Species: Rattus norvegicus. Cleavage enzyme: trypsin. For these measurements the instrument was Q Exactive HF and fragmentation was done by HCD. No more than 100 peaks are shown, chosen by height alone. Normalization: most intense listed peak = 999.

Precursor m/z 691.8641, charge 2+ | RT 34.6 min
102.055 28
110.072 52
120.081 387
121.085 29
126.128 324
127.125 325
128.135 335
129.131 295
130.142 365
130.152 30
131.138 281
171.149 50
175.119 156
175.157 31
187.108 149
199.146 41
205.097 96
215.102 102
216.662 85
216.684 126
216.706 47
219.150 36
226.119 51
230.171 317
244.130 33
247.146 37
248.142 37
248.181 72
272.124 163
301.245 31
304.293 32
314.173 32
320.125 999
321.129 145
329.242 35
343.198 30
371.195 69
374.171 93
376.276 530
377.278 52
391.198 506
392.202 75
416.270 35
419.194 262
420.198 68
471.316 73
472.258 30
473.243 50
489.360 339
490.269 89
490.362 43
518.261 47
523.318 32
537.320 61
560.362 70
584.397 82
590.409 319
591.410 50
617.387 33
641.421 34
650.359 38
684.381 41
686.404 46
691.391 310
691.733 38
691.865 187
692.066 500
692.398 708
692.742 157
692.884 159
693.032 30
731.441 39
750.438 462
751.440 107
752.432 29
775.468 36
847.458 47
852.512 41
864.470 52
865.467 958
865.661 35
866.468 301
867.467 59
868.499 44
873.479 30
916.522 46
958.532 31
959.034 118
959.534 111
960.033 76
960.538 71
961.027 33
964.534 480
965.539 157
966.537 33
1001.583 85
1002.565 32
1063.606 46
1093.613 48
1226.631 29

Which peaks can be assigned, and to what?
y1 +K(+229.16) (376.276); y2 +L (489.360); y3 +T (590.409); y4 +C(+57.02) (750.438); y5 +D (865.467); y6 +V (964.534); y7 +V (1063.606); b2 +FG (205.097); b3 +D (320.125); b4 +V (419.194); b5 +V (518.261); y5-H2O (847.458); a4 (391.198); a5 (490.269); precursor^2 (691.865); int. VV-CO (171.149); int. DV-CO (187.108); int. VV (199.146); int. DV (215.102); int. GDV (272.124); int. DVV (314.173); int. GDVV (371.195); F immonium (120.081); cleaved tag (230.171); reporter ion (126.128); reporter ion (127.125); reporter ion (128.135); reporter ion (129.131); reporter ion (130.142); reporter ion (131.138); F immonium M+1 (121.085); b3 M+1 (321.129); y1 M+1 (377.278); a4 M+1 (392.202); b4 M+1 (420.198); y2 M+1 (490.362); y3 M+1 (591.410); y4 M+1 (751.440); y5 M+1 (866.468); y5 M+2 (867.467); y6 M+1 (965.539); y6 M+2 (966.537)

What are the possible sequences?
FGDVVDC(+57.02)TLK(+229.16), very strong

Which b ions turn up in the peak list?
b2, b3, b4 and b5.

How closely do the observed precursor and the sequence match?
The theoretical m/z is 691.8630, which gives an error of +1.6 ppm.